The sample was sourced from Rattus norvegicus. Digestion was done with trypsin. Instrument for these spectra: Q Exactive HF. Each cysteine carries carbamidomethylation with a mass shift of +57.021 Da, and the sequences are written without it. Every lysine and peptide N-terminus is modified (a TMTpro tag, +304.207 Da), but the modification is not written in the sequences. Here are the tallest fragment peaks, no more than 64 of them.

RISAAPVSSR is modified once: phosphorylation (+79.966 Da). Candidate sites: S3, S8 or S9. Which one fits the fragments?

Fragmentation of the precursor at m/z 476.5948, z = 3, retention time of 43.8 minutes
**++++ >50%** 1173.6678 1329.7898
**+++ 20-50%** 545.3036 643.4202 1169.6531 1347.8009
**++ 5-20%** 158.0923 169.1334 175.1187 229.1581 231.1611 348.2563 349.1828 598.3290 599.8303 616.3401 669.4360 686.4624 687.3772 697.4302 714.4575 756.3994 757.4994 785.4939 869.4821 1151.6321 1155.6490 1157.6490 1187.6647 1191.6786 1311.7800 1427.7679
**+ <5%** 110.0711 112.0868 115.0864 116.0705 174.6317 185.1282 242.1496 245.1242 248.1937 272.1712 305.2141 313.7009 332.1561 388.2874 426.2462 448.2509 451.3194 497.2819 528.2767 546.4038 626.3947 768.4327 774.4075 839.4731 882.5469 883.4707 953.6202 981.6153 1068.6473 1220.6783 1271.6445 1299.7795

Compatible with y(5) at 545.3036, y(6) at 616.3401 and y(7) at 687.3772: S3. Not compatible: S8. Evidence: y(5) at 545.3036, y(6) at 616.3401 and y(7) at 687.3772. Fits S3. Does not fit S9. The modification sits at S3, so the peptide is RIS[+79.9663]AAPVSSR.

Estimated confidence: secure, 99%
Interpreted peaks: y(1) (175.12), y(3) (349.18), y(4) (448.25), y(5) (545.30), y(6) (616.34), y(7) (687.38), b(1)^2 (231.16), b(5) (883.47), y(1)-NH3 (158.09), y(2)-NH3 (245.12), y(3)-NH3 (332.16), y(5)-NH3 (528.28), y(6)-H2O (598.33), y(8)-H3PO4 (756.40), y(9)-H3PO4 (869.48), b(3)-H3PO4 (643.42), b(4)-H3PO4 (714.46), b(5)-H3PO4 (785.49), b(6)-H3PO4 (882.55), b(7)-H3PO4 (981.62), b(8)-H3PO4 (1068.65), a(2) (546.40), precursor (1427.77), imm R-NH3 (112.09), intact tag (305.21)